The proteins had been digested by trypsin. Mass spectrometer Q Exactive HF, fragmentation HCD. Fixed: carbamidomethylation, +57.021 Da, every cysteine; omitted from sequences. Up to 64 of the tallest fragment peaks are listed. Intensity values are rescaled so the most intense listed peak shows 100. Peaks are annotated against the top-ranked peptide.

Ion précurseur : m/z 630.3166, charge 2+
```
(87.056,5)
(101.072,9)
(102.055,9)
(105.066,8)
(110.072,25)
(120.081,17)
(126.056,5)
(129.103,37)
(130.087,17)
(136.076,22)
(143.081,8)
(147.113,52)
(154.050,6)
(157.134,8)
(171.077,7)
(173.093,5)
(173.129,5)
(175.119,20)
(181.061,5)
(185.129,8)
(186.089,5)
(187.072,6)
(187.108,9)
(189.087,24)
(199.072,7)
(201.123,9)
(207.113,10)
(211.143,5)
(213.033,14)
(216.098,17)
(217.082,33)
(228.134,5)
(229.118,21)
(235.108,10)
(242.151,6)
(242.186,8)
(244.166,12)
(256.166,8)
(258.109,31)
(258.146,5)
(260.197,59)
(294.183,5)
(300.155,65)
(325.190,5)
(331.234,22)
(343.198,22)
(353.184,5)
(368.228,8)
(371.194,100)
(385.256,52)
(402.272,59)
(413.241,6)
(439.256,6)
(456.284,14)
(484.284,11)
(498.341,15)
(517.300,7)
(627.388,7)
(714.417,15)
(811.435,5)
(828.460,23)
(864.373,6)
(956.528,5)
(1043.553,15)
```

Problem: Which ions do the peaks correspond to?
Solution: 175.12 -> y1 +R, 385.26 -> y3 +PI, 498.34 -> y4 +I, 627.39 -> y5 +E, 714.42 -> y6 +S, 828.46 -> y7 +N, 1043.55 -> y9 +SQ, 217.08 -> b2 +SE, 368.23 -> y3-NH3, 811.44 -> y7-NH3, 199.07 -> b2-H2O, 189.09 -> a2, 87.06 -> imm(N), 101.07 -> imm(Q), 102.06 -> imm(E)

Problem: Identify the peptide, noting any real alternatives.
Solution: {"SESQNSEIPIR": "confident, 99%"}

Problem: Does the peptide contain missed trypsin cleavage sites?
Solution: No missed sites.

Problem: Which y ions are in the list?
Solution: y1, y3, y4, y5, y6, y7 and y9.

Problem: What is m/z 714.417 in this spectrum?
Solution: m/z: 714.417 | Ion: y6 | Description: the last 6 residues (SEIPIR), charge 1+